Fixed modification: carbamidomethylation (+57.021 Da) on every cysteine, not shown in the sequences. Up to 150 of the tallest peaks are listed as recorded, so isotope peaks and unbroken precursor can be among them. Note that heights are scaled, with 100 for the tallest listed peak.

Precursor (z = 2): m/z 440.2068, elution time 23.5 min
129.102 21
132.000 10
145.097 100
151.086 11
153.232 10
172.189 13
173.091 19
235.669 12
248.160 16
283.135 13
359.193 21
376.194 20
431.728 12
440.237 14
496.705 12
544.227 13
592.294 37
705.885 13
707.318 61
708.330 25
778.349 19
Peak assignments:
ion	m/z
y2	248.160
y5	592.294
y6	707.318
y7	778.349
b2	173.091
y1-H2O	129.102
y3-H2O	359.193
a2	145.097
Hits: {"TADSQETK": 0.99}
Modifications: none
Elemental formula: C34H58N10O17
Calculated monoisotopic mass: 878.3981 Da
Share of listed intensity explained: 63%
Backbone bonds with an ion: 4 of 7
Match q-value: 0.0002
Organism: Homo sapiens
Measured neutral mass: 878.399 Da

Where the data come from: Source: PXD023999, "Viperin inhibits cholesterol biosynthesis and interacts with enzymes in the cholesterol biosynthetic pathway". Sample source (organism): Homo sapiens. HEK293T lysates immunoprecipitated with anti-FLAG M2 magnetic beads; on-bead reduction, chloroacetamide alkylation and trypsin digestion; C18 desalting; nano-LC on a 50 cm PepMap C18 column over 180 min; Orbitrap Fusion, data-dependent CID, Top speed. Experimental condition: strain: HEK293T; material: cells; genotype: 3x-FLAG empty vector; treatment: anti-FLAG pull-down; extract: anti-FLAG immunoprecipitation. Peptides were produced with trypsin as the protease. Instrument: Orbitrap Fusion; fragmentation: HCD.